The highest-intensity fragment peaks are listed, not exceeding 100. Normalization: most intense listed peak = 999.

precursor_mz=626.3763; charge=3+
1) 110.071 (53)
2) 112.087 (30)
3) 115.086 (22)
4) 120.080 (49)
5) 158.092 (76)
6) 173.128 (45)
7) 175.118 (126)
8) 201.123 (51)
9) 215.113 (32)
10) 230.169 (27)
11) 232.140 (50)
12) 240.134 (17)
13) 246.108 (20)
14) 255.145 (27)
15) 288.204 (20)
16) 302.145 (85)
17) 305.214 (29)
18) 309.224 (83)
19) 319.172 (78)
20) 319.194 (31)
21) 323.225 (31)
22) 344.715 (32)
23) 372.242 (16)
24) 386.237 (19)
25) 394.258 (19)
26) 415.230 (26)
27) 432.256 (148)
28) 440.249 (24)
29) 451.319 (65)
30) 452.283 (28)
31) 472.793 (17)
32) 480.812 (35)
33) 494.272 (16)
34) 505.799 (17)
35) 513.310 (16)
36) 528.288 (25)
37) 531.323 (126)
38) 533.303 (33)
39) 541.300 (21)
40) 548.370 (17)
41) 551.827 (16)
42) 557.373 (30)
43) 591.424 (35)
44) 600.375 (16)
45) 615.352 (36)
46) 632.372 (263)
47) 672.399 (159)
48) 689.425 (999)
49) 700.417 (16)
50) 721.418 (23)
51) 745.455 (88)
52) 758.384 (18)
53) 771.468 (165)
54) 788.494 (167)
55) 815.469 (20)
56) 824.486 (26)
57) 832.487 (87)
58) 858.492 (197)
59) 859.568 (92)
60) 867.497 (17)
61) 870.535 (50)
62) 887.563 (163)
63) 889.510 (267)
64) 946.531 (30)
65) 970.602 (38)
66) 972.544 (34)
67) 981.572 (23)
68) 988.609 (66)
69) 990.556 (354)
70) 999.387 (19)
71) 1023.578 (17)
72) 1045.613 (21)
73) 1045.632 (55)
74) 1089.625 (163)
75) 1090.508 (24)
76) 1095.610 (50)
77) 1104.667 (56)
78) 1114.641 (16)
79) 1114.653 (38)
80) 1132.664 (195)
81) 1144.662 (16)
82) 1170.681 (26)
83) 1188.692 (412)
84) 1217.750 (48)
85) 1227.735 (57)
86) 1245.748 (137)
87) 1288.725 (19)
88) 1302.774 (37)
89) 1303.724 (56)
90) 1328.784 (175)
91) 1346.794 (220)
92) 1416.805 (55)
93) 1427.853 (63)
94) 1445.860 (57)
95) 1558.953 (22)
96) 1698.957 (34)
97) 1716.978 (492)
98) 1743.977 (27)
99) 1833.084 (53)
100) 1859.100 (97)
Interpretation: [TMTpro]-RLDVVTGSLTVLSGR
Estimated probability: 99%
Modified residues: a TMTpro tag on the N-terminus; Molecular formula: C75[13C]7H146N22[15N]2O25; Theoretical neutral mass: 1876.1067 Da; Error: +0.2 ppm; Matched intensity: 73%; Bond coverage: 14 of 14; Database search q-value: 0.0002; Protein: EMILIN-1 (Emilin1, Q99K41); Protein positions: 369-383; Organism: Mus musculus; Precursor neutral mass: 1876.107 Da
Annotation: imm(R-NH3) 112.087; y1-NH3 158.092; int(VT-CO) 173.128; y1 175.118; int(VT) 201.123; y2-NH3 215.113; y2 232.140; int(TGS) 246.108; y3-NH3 302.145; intact tag 305.214; y3 319.172; b4-NH3²⁺ 386.237; y4-NH3 415.230; y4 432.256; y5-H2O 513.310; y5 531.323; b2-NH3 557.373; y6 632.372; b3-NH3 672.399; b3 689.425; y7 745.455; b4-NH3 771.468; b4 788.494; y8 832.487; a5 859.568; b5-NH3 870.535; b5 887.563; y9 889.510; b6-H2O 970.602; y10-H2O 972.544; b6 988.609; y10 990.556; b7 1045.632; y11 1089.625; a8 1104.667; b8-H2O 1114.653; b8 1132.664; y12-H2O 1170.681; y12 1188.692; a9 1217.750; b9-H2O 1227.735; b9 1245.748; y13 1303.724; b10-H2O 1328.784; b10 1346.794; y14 1416.805; b11-H2O 1427.853; b11 1445.860; b12 1558.953

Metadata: Derived from Mus musculus. Conditions of this sample: strain: C57BL/6J; genotype: wild type; mixed in run: ages 6, 15, 24 and 30 months. Digestion of the proteins employed trypsin. Data were collected on Orbitrap Fusion Lumos.